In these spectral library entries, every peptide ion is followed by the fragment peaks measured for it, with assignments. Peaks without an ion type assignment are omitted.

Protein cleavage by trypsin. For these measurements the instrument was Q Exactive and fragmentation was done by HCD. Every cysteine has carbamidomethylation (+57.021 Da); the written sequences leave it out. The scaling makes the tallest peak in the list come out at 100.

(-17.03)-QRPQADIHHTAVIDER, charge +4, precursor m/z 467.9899
175.12 33 = y1,
187.07 6 = internal AD,
268.14 11 = b2,
275.12 6 = internal HH,
286.15 3 = y2-H2O,
304.16 100 = y2,
382.22 6 = internal RPQ,
389.86 8 = b10+++,
419.19 65 = y3,
493.25 14 = b4,
532.27 59 = y4,
533.76 29 = b9++,
575.28 27 = b10-H2O++,
584.29 25 = b10++,
610.80 42 = b11-H2O++,
619.80 44 = b11++,
631.34 23 = y5,
660.34 6 = b12-H2O++,
669.34 19 = b12++,
679.31 31 = b6,
702.37 7 = y6,
803.42 7 = y7,
929.46 32 = b8,
940.48 7 = y8
Probability correct: 99%

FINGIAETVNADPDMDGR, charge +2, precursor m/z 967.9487
172.07 6 = internal NG,
175.12 9 = y1,
228.13 4 = internal IN,
232.14 21 = y2,
233.16 21 = a2,
261.16 15 = b2,
285.16 23 = internal ING,
347.17 5 = y3,
356.19 5 = internal NGIA,
375.20 9 = b3,
415.20 6 = b4-NH3,
432.22 35 = b4,
478.21 12 = y4,
517.31 18 = a5,
528.29 4 = b5-NH3,
545.31 9 = b5,
599.32 5 = b6-NH3,
616.34 4 = b6,
690.29 100 = y6,
745.39 4 = b7,
805.31 21 = y7,
828.42 4 = b8-H2O,
829.41 4 = b8-NH3,
846.44 5 = b8,
876.35 14 = y8,
927.50 4 = b9-H2O,
958.95 3 = precursor-H2O++,
959.44 6 = precursor-NH3++,
990.39 48 = y9,
1089.46 26 = y10,
1190.51 34 = y11,
1301.54 6 = y12-H2O,
1319.55 32 = y12,
1372.58 5 = y13-H2O,
1373.57 5 = y13-NH3,
1390.59 75 = y13,
1503.69 6 = y14,
1560.70 9 = y15,
1674.74 7 = y16
Probability correct: 99%

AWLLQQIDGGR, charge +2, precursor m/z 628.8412
101.07 7 = immonium Q,
159.09 6 = immonium W,
175.12 14 = y1,
199.18 11 = internal LL-CO,
227.17 7 = internal LL,
230.13 23 = a2,
242.15 6 = internal LQ,
258.12 100 = b2,
289.16 25 = y3,
371.21 46 = b3,
378.19 5 = y7-H2O++,
404.19 14 = y4,
484.29 6 = b4,
500.28 5 = y9++,
517.27 15 = y5,
645.33 33 = y6,
755.38 7 = y7-H2O,
756.36 14 = y7-NH3,
773.39 50 = y7,
886.47 57 = y8,
999.56 41 = y9
Probability correct: 99%